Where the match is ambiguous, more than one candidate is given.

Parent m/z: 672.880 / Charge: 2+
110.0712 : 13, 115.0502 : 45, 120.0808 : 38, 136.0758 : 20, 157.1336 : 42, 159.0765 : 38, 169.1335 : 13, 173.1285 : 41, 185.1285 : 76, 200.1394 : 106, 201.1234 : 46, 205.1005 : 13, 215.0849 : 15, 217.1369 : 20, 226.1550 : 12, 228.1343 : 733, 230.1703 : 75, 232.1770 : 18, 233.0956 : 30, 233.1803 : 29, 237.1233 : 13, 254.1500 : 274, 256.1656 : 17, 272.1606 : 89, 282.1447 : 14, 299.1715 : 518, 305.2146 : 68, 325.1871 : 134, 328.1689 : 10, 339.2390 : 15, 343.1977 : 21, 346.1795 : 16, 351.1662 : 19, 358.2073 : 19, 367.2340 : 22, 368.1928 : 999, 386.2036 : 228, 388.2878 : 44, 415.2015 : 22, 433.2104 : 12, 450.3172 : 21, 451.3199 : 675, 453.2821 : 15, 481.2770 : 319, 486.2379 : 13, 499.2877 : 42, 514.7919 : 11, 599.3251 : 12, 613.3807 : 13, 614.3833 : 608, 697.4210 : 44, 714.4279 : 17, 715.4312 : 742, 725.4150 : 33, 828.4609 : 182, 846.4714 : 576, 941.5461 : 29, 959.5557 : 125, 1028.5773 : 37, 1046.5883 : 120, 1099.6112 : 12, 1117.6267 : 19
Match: no peptide assigned

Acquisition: Sampled organism(s): Rattus norvegicus. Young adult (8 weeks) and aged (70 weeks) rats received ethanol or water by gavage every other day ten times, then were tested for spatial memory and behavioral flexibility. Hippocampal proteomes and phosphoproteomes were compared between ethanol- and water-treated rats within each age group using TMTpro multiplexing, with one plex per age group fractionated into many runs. Experimental condition: material: hippocampus; time: young adult (8 weeks old at start); tmt mix: ethanol gavage and water gavage rats; fraction: 12. The digestion used trypsin. MS used: Q Exactive HF.